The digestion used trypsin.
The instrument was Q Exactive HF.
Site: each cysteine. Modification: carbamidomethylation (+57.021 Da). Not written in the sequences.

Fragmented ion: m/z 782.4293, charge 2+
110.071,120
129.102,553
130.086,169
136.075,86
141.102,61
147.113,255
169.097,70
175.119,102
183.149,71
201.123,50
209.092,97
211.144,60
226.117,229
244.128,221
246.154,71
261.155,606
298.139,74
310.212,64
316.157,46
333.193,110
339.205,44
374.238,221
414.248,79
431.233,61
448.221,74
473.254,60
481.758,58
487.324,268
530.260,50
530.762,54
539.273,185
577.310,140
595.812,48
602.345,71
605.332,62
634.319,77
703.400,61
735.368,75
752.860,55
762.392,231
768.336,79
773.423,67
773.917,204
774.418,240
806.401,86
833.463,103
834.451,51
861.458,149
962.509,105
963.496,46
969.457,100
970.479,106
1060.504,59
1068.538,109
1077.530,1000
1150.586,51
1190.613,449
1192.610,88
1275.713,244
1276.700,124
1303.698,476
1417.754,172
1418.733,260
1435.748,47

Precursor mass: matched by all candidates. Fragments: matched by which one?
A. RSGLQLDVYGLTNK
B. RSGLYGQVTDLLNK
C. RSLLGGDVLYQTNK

Which one? B, RSGLYGQVTDLLNK. Matches (b and y ions) = 5 for A, 20 for B and 4 for C.

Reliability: 0.99
Explained peaks:
147.113 y1
261.155 y2
374.238 y3
487.324 y4
602.345 y5
703.400 y6
414.248 b4
577.310 b5
634.319 b6
762.392 b7
861.458 b8
431.233 b8²⁺
962.509 b9
481.758 b9²⁺
1077.530 b10
539.273 b10²⁺
1190.613 b11
595.812 b11²⁺
1303.698 b12
1417.754 b13
129.102 y1-H2O
130.086 y1-NH3
244.128 y2-NH3
1060.504 b10-NH3
530.260 b10-H2O²⁺
530.762 b10-NH3²⁺
833.463 a8
1275.713 a12
773.423 precursor-H2O²⁺
773.917 precursor-NH3²⁺
201.123 internal VT
448.221 internal YGQV
136.075 Y immonium
774.418 precursor-NH3²⁺ M+1